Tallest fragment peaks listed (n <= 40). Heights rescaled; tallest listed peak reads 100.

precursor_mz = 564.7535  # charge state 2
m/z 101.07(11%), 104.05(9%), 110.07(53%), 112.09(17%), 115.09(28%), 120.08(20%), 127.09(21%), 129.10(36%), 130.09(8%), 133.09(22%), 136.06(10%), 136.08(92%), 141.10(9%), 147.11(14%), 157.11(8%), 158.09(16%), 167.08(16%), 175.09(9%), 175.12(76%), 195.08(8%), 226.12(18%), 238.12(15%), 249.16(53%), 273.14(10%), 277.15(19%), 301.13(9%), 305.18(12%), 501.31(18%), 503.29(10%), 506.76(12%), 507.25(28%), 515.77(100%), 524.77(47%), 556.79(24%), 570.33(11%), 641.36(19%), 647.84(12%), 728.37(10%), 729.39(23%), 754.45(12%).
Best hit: RGS[Phospho]MNGSALR, 55%
Interpreted peaks:
m/z 101.07(11%) [n/a], 104.05(9%) [imm. M], 110.07(53%) [n/a], 112.09(17%) [imm. R-NH3], 115.09(28%) [n/a], 120.08(20%) [n/a], 127.09(21%) [n/a], 129.10(36%) [n/a], 130.09(8%) [n/a], 133.09(22%) [n/a], 136.06(10%) [n/a], 136.08(92%) [n/a], 141.10(9%) [n/a], 147.11(14%) [n/a], 157.11(8%) [y1-H2O+], 158.09(16%) [y1-NH3+], 167.08(16%) [n/a], 175.09(9%) [n/a], 175.12(76%) [y1+], 195.08(8%) [n/a], 226.12(18%) [n/a], 238.12(15%) [n/a], 249.16(53%) [n/a], 273.14(10%) [n/a], 277.15(19%) [n/a], 301.13(9%) [n/a], 305.18(12%) [n/a], 501.31(18%) [n/a], 503.29(10%) [y5+], 506.76(12%) [n/a], 507.25(28%) [n/a], 515.77(100%) [precursor-H3PO4++], 524.77(47%) [n/a], 556.79(24%) [n/a], 570.33(11%) [n/a], 641.36(19%) [n/a], 647.84(12%) [n/a], 728.37(10%) [n/a], 729.39(23%) [n/a], 754.45(12%) [n/a].

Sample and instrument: The material is from Neurospora crassa. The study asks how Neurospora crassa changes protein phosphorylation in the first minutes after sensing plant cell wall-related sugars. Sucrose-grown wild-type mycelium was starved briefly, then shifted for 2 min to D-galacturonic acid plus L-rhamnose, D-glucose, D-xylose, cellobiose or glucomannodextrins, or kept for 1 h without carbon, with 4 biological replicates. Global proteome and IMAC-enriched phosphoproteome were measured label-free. Conditions of this sample: strain: FGSC 2489; genotype: wild type; medium: Vogel's salts, pre-grown on 2% sucrose; treatment: D-glucose; dose: 2 mM; time: 2 minute; extract: IMAC phosphopeptide enrichment. Proteolytic enzyme: trypsin. Instrument: Q Exactive.